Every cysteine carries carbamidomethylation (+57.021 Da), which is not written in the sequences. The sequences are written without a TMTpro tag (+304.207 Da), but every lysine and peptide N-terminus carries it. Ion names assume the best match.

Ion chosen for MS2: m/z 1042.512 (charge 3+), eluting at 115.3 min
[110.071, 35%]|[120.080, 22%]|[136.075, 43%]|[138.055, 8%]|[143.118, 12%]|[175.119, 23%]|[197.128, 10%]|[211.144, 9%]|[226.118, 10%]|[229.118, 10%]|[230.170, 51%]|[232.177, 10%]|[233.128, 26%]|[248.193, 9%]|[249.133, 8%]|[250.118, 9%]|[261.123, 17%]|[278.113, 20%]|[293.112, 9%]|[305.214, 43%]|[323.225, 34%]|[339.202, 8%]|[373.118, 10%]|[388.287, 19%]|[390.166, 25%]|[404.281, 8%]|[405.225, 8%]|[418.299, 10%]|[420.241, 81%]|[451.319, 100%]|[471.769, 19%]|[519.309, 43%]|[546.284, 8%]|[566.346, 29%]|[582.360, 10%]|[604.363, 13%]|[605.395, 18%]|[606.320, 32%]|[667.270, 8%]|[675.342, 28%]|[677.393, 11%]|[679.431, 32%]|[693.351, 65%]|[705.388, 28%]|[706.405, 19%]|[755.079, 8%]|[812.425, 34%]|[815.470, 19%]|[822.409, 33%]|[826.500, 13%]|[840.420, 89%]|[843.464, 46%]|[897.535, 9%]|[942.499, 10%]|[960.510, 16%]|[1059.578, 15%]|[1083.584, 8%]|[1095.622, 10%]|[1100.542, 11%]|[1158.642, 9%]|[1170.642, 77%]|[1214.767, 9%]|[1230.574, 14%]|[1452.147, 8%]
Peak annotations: y1 451.319 | y2 566.346 | y3 679.431 | y4 826.500 | y5 897.535 | b1 420.241 | b2 606.320 | b3 693.351 | b4 840.420 | b6 1100.542 | y7-H2O 1083.584 | b3-H2O 675.342 | b4-H2O 822.409 | a4 812.425 | internal-PYE 390.166 | internal-PYEYN 667.270 | imm F 120.080 | imm Y 136.075 | intact tag 305.214
Putative peptide: DWSFPYEYNYGLQGGM[Oxidation]AFLDK (0.99)
Modifications: oxidation on M16
Elemental formula: C134[13C]14H207N27[15N]4O41S
Share of listed intensity explained: 47%
Bonds covered: 10 of 20
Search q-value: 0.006

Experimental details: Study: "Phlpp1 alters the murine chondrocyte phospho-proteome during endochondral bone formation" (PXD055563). Taxon: Mus musculus. Sample details: material: chondrocytes; extract: total protein (unenriched); fraction: 08. Digestion: trypsin. The spectra were recorded on Orbitrap Fusion Lumos.